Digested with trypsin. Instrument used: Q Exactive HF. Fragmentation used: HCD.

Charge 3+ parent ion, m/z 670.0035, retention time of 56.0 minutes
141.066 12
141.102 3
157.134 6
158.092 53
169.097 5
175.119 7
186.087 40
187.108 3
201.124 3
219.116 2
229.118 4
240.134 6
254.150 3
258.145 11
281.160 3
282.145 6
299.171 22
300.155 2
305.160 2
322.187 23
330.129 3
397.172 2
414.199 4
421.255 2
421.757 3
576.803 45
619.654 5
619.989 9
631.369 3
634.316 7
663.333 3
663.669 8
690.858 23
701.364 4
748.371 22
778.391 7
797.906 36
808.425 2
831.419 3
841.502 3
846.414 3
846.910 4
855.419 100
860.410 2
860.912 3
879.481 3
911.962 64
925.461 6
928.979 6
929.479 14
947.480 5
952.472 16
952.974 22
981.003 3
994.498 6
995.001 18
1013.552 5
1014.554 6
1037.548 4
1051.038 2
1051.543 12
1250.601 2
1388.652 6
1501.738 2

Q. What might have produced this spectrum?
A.
#1 NAIDVDLDARFPVMEFR (very strong, 99%)

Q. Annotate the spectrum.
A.
855.419  y14^2+
911.962  y15^2+
158.092  a2
576.803  y9^2+
186.087  b2
797.906  y13^2+
322.187  y2
690.858  y11^2+
748.371  y12^2+
299.171  b3
778.391  y6
175.119  y1
634.316  y10^2+
282.145  b3-17
925.461  y7
947.480  y16^2+
229.118  int(ID)
846.910  y14-17^2+
414.199  b4
281.160  b3-18
846.414  y14-18^2+
663.333  y5-18
330.129  int(DVD)
201.124  int(ID-28)
1250.601  y10-17
397.172  b4-17
300.155  int(AID)
305.160  y2-17

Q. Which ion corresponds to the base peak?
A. The annotation at m/z 855.419 is y14^2+, which stands for the last 14 residues (DVDLDARFPVMEFR), charge 2+.

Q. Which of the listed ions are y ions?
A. y1, y2, y6, y7, y9, y10, y11, y12, y13, y14, y15 and y16.

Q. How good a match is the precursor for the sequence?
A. The m/z should be 670.0034 in theory, so the error is +0.1 ppm.